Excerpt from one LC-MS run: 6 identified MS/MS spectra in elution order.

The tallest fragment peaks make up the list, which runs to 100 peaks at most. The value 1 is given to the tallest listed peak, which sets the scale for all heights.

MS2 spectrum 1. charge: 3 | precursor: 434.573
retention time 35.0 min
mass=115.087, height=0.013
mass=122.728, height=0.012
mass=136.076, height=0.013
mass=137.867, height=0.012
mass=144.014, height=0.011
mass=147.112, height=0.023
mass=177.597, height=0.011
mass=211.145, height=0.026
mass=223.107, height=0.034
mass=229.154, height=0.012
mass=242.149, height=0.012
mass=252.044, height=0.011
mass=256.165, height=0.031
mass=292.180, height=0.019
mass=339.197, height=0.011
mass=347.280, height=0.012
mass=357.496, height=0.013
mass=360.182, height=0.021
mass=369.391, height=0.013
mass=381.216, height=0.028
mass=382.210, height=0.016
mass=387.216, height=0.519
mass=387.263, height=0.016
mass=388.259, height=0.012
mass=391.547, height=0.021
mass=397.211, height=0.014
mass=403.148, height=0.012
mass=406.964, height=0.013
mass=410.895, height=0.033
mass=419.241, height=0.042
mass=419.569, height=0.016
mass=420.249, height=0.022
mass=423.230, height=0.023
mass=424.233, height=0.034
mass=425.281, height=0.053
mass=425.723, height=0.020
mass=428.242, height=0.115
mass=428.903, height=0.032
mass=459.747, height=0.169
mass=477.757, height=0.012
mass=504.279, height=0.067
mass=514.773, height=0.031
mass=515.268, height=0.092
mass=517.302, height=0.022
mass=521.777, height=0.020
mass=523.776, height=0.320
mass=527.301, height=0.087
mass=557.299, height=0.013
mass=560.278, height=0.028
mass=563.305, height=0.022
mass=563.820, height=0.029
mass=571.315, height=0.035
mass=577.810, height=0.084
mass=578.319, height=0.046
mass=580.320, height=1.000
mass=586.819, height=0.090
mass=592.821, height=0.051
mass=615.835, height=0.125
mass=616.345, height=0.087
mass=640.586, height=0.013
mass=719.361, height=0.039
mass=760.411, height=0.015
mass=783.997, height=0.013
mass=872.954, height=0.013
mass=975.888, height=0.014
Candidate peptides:
1. AALQAKSDEKAAV	99%
Taxon: Homo sapiens
Neutral mass: 1300.697 Da
Stretches of unproven order: S7-D8
Fragment ions: 580.320 -> y11(2+) | 387.216 -> y11(3+) | 523.776 -> y10(2+) | 459.747 -> y9(2+) | 615.835 -> y12(2+) | 515.268 -> y10-17(2+) | 592.821 -> b12(2+) | 719.361 -> y7 | 571.315 -> y11-18(2+) | 424.233 -> y8(2+) | 410.895 -> y12(3+) | 428.903 -> prec-17(3+) | 514.773 -> y10-18(2+) | 256.165 -> b3 | 517.302 -> y5 | 360.182 -> y7(2+) | 521.777 -> b10(2+) | 292.180 -> b6(2+) | 115.087 -> a2 | 557.299 -> b11(2+) | 242.149 -> y3-18 | 388.259 -> y4

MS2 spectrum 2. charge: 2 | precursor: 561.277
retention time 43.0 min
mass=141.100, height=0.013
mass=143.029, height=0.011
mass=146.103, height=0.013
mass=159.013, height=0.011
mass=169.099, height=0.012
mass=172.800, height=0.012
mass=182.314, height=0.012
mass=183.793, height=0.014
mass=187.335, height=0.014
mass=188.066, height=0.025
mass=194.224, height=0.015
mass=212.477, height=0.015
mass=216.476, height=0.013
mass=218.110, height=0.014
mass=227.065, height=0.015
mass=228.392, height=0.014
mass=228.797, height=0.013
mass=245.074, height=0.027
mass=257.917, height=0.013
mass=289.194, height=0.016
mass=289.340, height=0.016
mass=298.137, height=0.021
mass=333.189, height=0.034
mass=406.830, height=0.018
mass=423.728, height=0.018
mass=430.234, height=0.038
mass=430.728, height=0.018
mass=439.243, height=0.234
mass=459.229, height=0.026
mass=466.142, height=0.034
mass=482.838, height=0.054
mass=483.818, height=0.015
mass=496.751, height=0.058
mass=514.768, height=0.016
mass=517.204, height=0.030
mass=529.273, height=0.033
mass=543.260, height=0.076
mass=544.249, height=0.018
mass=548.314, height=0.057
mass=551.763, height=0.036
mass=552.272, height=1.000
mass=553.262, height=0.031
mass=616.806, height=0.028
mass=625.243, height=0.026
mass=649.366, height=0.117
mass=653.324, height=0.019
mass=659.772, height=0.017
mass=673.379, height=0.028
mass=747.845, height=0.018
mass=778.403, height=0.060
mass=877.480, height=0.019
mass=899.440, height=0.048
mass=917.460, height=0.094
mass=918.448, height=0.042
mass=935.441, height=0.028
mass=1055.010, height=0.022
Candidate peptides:
1. EDVETSKKW	99%
Taxon: Homo sapiens
Neutral mass: 1120.539 Da
Stretches of unproven order: S6-K7
Fragment ions: 552.272 -> prec-18(2+) | 439.243 -> y7(2+) | 649.366 -> y5 | 778.403 -> y6 | 496.751 -> y8(2+) | 548.314 -> y4 | 899.440 -> b8-18 | 430.234 -> y7-18(2+) | 333.189 -> y2 | 245.074 -> b2 | 459.229 -> b8(2+) | 877.480 -> y7 | 430.728 -> y7-17(2+) | 227.065 -> b2-18

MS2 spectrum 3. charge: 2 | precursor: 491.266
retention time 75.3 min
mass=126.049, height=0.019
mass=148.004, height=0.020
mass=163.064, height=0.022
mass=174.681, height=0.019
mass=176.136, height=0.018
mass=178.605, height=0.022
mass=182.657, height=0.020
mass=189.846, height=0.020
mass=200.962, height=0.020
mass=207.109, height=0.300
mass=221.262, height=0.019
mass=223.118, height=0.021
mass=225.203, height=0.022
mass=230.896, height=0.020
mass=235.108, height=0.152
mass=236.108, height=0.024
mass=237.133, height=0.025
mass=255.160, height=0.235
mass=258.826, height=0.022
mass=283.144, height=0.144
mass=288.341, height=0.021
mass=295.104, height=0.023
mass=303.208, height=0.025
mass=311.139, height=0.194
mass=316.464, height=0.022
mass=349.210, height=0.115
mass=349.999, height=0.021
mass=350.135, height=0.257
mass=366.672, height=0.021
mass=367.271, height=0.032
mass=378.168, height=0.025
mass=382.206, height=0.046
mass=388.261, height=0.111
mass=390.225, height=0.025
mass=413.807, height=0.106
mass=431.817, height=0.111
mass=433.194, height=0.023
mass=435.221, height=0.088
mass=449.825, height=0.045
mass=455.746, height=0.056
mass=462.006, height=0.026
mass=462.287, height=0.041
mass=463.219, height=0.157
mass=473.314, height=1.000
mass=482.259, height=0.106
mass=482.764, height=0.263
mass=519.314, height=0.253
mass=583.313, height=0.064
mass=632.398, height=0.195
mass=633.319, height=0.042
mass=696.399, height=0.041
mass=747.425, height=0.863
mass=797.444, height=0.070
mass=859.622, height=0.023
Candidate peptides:
1. AYDLGLTTK	99%
Taxon: Homo sapiens
Neutral mass: 980.517 Da
Stretches of unproven order: T7-K9
Fragment ions: 747.425 -> y7 | 350.135 -> b3 | 519.314 -> y5 | 632.398 -> y6 | 463.219 -> b4 | 235.108 -> b2 | 349.210 -> y3 | 482.259 -> prec-18(2+) | 435.221 -> a4 | 455.746 -> y8(2+) | 633.319 -> b6 | 462.287 -> y4

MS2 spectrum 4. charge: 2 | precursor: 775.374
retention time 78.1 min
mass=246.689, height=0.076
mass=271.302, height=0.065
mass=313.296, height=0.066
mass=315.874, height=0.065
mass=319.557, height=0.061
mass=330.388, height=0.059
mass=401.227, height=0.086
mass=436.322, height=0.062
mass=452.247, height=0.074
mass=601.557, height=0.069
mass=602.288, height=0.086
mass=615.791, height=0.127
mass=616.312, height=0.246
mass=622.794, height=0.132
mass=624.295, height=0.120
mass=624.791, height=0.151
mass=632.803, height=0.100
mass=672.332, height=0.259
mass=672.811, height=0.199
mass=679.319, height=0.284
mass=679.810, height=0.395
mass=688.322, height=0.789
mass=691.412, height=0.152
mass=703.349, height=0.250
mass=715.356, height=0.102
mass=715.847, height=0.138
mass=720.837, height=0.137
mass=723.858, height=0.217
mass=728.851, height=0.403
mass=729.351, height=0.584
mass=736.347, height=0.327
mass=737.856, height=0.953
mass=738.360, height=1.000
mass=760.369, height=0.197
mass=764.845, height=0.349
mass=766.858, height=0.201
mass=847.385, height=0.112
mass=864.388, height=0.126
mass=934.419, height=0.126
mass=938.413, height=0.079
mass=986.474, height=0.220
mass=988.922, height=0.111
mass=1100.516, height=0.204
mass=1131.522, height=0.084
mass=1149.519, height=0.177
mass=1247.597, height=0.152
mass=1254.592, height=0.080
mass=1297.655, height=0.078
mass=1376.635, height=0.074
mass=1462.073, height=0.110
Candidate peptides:
1. IMRSGASGPENFQVG	99%
Taxon: Homo sapiens
Neutral mass: 1548.733 Da
Stretches of unproven order: I1-R3, S4-A6, P9-E10
Fragment ions: 738.360 -> b14(2+) 13C | 737.856 -> b14(2+) | 688.322 -> b13(2+) | 729.351 -> b14-17(2+) | 728.851 -> b14-18(2+) | 679.810 -> b13-17(2+) | 679.319 -> b13-18(2+) | 703.349 -> b7 | 616.312 -> b6 | 986.474 -> b10 | 1100.516 -> b11 | 766.858 -> prec-17(2+) | 760.369 -> b8 | 1149.519 -> y12 | 1247.597 -> b12 | 624.791 -> b12(2+) 13C | 615.791 -> b12-17(2+) | 934.419 -> y9 | 624.295 -> b12(2+) | 847.385 -> y8 | 401.227 -> b3 | 1131.522 -> y12-18

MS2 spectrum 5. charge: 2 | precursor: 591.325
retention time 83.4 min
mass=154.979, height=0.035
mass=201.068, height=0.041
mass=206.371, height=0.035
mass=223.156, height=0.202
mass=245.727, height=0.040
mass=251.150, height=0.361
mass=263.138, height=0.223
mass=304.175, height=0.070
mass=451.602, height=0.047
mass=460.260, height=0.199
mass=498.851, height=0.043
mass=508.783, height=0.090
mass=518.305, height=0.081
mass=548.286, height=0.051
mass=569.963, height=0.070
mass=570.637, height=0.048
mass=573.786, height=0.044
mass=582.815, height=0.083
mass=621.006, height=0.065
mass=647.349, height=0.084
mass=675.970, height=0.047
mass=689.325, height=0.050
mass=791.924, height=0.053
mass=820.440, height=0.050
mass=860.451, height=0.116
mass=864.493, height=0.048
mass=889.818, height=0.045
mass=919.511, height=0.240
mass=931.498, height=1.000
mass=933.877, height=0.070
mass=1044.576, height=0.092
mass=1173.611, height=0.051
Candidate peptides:
1. HIANVERVPF	99%
Neutral mass: 1180.635 Da
Stretches of unproven order: N4-V5
Fragment ions: 931.498 -> y8 | 251.150 -> b2 | 919.511 -> b8 | 263.138 -> y2 | 223.156 -> a2 | 460.260 -> b8(2+) | 860.451 -> y7 | 1044.576 -> y9 | 508.783 -> b9(2+) | 647.349 -> y5 | 582.815 -> prec-17(2+) | 518.305 -> y4 | 304.175 -> b3-18 | 820.440 -> b7

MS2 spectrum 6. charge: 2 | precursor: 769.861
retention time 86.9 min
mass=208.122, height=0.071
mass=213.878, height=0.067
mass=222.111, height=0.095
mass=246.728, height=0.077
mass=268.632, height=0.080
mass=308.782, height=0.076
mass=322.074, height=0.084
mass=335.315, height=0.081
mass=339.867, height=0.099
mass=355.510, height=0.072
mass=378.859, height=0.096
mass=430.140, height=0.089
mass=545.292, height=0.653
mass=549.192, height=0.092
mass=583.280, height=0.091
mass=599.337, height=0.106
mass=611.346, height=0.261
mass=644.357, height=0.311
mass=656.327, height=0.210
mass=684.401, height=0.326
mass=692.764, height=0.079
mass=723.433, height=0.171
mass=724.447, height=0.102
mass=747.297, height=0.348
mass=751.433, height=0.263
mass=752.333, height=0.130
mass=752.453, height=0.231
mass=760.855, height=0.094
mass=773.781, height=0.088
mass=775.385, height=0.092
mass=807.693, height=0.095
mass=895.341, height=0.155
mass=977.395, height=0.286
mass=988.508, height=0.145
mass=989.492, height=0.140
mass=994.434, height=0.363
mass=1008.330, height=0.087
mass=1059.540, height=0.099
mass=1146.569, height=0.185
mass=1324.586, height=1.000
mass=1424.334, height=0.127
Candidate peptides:
1. DNYSANVMVDSKPV	90%
Taxon: Homo sapiens
Neutral mass: 1537.707 Da
Stretches of unproven order: D1-Y3, N6-V7, D10-K12, P13-V14
Fragment ions: 1324.586 -> b12 | 545.292 -> y5 | 994.434 -> b9 | 747.297 -> b7-17 | 644.357 -> y6 | 977.395 -> b9-17 | 1146.569 -> y11 | 895.341 -> b8 | 988.508 -> y9 | 1059.540 -> y10 | 760.855 -> prec-18(2+) | 775.385 -> y7

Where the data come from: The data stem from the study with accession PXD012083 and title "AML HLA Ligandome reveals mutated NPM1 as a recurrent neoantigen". The sample originates from Homo sapiens. The study profiles HLA class I and class II (HLA-DR) ligandomes of primary acute myeloid leukemia tumor samples and two AML cell lines to look for endogenous neoantigens from recurrent shared mutations such as NPM1. Thirteen patient PBMC samples were each measured three times with complementary acquisition methods on an Orbitrap Elite, and the cell lines were measured on a Fusion Lumos. The sample: material: peripheral blood mononuclear cells; clinical group: acute myeloid leukemia; extract: HLA-bound peptides (immunoprecipitation). Data were acquired on peptides that had not been treated with a protease. Fragmentation type: CID.